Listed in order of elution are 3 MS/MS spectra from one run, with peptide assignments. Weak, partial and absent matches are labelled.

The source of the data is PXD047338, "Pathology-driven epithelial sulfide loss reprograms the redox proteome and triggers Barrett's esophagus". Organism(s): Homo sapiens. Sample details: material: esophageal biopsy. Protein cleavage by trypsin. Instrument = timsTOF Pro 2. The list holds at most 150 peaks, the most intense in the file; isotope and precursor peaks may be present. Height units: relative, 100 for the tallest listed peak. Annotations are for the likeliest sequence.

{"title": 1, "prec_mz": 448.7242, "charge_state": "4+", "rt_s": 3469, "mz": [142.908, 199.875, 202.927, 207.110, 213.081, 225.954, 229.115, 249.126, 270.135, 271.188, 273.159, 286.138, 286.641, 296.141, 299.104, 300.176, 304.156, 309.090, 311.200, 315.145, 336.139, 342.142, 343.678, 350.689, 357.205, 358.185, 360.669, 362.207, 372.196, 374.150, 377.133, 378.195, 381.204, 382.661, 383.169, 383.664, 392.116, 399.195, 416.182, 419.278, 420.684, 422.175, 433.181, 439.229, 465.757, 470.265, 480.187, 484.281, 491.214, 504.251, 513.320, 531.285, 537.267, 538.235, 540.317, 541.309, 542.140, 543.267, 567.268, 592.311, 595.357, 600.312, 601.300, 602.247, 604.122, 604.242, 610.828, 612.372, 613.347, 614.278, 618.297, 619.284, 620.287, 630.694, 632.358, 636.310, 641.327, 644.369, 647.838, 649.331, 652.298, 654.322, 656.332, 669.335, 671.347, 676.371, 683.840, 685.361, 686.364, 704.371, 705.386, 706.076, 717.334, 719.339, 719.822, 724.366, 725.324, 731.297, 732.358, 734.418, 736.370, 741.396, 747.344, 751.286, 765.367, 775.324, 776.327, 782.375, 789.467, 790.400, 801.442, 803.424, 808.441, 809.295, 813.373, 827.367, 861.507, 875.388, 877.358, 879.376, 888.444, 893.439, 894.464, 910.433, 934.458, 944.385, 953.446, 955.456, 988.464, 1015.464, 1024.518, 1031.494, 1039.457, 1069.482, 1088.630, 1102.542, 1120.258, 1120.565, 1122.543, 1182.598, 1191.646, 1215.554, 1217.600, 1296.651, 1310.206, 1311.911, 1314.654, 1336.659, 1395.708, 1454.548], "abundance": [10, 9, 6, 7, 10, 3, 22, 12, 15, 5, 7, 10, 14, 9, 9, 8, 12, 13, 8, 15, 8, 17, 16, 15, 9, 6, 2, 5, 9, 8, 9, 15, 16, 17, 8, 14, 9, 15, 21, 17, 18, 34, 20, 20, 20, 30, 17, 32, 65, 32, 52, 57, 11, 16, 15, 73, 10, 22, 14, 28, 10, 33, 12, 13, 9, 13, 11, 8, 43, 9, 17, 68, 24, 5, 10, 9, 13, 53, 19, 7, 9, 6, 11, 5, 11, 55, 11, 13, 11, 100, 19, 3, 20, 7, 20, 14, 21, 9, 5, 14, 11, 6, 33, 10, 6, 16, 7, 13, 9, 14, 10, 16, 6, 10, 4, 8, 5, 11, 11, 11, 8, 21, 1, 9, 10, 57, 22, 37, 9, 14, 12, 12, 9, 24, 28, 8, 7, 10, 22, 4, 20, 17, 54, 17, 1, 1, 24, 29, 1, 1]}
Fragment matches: no assignments
What it could be: no reliable match

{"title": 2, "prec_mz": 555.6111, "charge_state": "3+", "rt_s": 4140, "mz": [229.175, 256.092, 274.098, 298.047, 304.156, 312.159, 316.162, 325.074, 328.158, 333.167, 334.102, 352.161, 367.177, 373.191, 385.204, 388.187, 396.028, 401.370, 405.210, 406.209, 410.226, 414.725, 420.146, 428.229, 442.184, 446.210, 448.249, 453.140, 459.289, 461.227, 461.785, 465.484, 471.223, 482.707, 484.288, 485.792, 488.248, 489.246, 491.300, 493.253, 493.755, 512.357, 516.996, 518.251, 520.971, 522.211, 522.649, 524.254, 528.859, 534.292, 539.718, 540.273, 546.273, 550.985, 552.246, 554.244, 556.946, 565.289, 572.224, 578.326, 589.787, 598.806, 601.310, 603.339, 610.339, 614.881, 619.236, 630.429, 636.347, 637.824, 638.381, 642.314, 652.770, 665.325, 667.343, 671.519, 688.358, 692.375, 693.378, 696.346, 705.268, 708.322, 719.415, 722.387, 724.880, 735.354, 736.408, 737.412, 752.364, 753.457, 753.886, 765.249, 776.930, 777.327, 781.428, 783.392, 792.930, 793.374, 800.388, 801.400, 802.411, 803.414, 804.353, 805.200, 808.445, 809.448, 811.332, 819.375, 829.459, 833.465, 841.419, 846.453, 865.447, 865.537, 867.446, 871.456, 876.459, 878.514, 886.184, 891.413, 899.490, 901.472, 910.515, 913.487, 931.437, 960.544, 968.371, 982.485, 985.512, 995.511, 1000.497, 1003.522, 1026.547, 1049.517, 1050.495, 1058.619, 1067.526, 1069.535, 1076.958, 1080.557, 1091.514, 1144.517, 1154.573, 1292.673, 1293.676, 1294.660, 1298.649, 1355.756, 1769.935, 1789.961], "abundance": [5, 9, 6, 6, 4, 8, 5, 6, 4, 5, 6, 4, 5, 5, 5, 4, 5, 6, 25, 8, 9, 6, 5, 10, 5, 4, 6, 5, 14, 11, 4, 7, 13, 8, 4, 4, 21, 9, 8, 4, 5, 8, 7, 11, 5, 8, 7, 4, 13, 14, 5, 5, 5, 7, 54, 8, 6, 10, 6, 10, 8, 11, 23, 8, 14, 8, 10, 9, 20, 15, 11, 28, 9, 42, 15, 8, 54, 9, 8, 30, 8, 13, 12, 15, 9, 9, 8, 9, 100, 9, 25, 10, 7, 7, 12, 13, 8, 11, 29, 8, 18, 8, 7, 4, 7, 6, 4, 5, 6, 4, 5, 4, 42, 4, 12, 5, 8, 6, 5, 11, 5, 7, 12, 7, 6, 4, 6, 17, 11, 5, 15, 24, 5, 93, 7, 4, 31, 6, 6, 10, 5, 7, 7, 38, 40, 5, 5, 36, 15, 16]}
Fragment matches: no assignments
What it could be: no peptide assigned

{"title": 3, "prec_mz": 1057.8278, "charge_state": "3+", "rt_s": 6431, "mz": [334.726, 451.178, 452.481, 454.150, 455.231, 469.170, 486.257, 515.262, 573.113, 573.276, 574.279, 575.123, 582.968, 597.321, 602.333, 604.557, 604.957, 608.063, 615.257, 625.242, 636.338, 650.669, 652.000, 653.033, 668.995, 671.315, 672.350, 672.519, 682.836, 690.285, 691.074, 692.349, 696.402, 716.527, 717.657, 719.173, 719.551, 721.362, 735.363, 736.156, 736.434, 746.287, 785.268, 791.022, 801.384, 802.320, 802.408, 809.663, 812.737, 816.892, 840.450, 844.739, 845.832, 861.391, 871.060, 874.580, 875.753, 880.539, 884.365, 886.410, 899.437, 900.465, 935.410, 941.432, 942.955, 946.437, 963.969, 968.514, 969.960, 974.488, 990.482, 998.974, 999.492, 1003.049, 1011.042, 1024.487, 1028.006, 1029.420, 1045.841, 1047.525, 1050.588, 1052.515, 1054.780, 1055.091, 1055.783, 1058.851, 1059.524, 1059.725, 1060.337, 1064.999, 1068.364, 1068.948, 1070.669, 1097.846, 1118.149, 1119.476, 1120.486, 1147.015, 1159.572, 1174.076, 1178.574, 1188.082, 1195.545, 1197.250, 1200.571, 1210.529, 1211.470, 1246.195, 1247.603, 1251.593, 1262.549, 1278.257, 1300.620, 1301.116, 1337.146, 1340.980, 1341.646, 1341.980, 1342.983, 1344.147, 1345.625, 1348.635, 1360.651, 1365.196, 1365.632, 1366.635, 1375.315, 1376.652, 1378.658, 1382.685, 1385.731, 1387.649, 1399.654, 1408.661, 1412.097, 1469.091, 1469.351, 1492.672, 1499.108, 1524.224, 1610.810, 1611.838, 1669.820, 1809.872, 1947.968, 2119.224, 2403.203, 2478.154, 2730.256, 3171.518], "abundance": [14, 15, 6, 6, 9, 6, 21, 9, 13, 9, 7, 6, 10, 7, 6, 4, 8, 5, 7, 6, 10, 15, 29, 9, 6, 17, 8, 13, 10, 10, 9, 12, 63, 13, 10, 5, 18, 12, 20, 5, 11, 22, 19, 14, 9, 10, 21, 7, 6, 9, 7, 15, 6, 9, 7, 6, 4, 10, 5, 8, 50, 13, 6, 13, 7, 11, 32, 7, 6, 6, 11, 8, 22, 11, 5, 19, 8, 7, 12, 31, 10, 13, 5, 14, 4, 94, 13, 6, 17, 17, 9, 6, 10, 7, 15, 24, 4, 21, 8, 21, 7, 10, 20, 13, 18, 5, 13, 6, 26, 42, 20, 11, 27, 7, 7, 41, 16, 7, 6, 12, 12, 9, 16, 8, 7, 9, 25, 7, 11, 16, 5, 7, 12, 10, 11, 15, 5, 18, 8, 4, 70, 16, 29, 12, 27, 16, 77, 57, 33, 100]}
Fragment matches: [(1669.82, "y14"), (899.44, "y15 2+ +Q"), (942.96, "y16 2+ +S"), (999.49, "y17 2+ +L"), (1300.62, "y22 2+"), (1059.52, "b10"), (1947.97, "b18"), (1376.65, "y12-H2O"), (990.48, "y17-H2O 2+"), (1348.64, "y23-H2O 2+"), (3171.52, "precursor"), (1301.12, "y22 2+ 13C")]
What it could be:
* IASSVNWSDVDLSQFQGLM[Oxidation]ESMRQADLK - possible, 40%
* IASSVNWSDVDLSQFQGLMESM[Oxidation]RQADLK - unlikely, 15%
* none of these - possible, 45%
The doubt is over which residue is modified.